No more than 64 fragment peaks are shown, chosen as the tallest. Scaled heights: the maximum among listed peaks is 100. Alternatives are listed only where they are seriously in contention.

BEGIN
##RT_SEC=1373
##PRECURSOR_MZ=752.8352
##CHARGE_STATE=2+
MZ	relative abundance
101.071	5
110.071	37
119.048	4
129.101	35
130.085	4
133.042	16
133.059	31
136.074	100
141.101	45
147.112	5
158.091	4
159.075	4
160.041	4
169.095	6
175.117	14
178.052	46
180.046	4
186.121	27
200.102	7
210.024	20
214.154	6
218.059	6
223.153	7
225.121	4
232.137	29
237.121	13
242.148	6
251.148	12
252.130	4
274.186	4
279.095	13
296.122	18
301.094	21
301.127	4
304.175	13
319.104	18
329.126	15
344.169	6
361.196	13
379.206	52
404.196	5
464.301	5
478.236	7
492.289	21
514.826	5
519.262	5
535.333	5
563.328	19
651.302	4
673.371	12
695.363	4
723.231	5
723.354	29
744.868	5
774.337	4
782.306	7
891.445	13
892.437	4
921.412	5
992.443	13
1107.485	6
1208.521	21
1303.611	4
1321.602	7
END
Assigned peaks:
mz,ion
133.059,y1 +N
296.122,y2 +Y
782.306,y7
242.148,b2 +LQ
379.206,b3 +H
492.289,b4 +I
563.328,b5 +A
723.354,b6 +C[+57.0215]
891.445,b8 +PA
279.095,y2-17
225.121,b2-17
361.196,b3-18
214.154,a2
535.333,a5
695.363,a6
141.101,int PA-28
159.075,int GT
169.095,int PA
218.059,int C[+57.0215]G
223.153,int HI-28
251.148,int HI
301.094,int C[+57.0215]GT-18
319.104,int C[+57.0215]GT
329.126,int AC[+57.0215]P
101.071,Q immonium
110.071,H immonium
133.042,C(cam) immonium
136.074,Y immonium
Putative IDs: {"LQHIAC[+57.0215]PAC[+57.0215]GTYN": "99%"}
Modifications: carbamidomethylation on C6 and carbamidomethylation on C9
Chemical formula: C63H97N19O20S2
Share of listed intensity explained: 59%
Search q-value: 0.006
Species: Streptomyces coelicolor
Observed mass: 1503.656 Da
Cleavage: one end was not made by the enzyme

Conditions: The origin of the sample is Streptomyces coelicolor A3(2). Recorded for this sample: strain: A3(2); material: 70S ribosome fraction; genotype: wblC deletion mutant; treatment: tetracycline; dose: 0.25 µg/ml; time: 2 h. The digesting enzyme was trypsin. MS/MS on Q Exactive, fragmentation by HCD.